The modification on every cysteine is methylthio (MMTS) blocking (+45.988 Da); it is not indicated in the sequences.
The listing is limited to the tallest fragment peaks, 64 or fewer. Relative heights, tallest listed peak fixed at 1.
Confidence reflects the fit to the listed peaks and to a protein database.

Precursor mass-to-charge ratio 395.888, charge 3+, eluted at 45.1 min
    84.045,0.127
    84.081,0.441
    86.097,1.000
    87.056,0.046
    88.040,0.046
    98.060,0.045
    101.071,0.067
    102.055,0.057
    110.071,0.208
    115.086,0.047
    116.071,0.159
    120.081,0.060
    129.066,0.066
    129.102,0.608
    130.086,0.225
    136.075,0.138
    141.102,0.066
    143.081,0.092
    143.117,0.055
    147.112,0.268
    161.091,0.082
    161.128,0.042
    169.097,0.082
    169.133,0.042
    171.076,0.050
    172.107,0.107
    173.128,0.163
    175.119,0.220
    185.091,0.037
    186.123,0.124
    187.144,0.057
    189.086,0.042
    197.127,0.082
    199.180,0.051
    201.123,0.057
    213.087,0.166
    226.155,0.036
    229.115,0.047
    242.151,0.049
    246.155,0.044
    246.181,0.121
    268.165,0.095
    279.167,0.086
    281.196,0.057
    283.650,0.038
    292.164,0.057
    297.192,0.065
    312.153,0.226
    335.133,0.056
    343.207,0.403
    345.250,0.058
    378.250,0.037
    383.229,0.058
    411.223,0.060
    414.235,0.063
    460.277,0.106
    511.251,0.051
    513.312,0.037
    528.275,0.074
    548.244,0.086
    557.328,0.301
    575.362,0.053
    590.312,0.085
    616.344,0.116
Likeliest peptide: GKLDNTPDVVK (0.99)
Modifications: none | Elemental formula: C51H88N14O18 | Intensity explained: 55% | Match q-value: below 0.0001 | Measured neutral mass: 1184.642 Da | Residues the ladder does not order: G1-K2, L3-D4
Peak annotations:
K-NH3 immonium	84.081
L/I immonium	86.097
N immonium	87.056
D immonium	88.040
y1-H2O	129.102
y1-NH3	130.086
b3-H2O(2+)	141.102
y1	147.112
b2-NH3	169.097
y3(2+)	173.128
b2	186.123
y2	246.181
y5(2+)	279.167
b3-H2O	281.196
internal-PDV	312.153
y3	345.250
internal-PDVV	411.223
b4	414.235
y4	460.277
b5-NH3	511.251
b5	528.275
y5	557.328

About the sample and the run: The sample was prepared from Saccharomyces cerevisiae. Conditions of this sample: material: whole cell lysate, affinity pulldown eluate; medium: YPD; time: mid-exponential phase. Cleaved with trypsin. MS/MS acquired on Q Exactive.